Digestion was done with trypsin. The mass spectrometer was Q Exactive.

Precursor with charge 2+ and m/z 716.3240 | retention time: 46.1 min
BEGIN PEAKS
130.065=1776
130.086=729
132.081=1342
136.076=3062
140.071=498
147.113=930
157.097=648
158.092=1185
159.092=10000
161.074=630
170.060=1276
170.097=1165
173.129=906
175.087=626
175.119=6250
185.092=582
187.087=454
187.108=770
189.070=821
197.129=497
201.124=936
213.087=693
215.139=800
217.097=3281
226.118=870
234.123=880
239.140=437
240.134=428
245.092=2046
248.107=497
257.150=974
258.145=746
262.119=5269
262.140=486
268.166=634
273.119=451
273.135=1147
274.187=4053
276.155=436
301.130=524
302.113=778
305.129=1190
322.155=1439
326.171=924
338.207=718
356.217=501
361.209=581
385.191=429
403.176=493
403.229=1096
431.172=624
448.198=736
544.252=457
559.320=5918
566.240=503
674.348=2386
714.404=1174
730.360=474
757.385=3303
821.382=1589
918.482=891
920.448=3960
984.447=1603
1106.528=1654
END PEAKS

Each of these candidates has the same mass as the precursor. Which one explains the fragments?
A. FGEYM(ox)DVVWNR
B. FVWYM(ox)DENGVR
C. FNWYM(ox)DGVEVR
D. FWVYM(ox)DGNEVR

Candidate C. Matches among the b and y ions: 1 for A, 2 for B, 9 for C and 3 for D.

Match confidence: 99%
Annotated peaks: 136.08 (imm. Y), 157.10 (int(GV)), 158.09 (y1-NH3), 159.09 (imm. W), 175.12 (y1), 234.12 (a2), 245.09 (b2-NH3), 262.12 (b2), 273.14 (int(NW-CO)), 274.19 (y2), 301.13 (int(NW)), 403.23 (y3), 431.17 (b3-NH3), 448.20 (b3), 559.32 (y5), 674.35 (y6), 757.39 (y7-CH4SO), 821.38 (y7), 920.45 (y8-CH4SO), 984.45 (y8), 1106.53 (y9-CH4SO)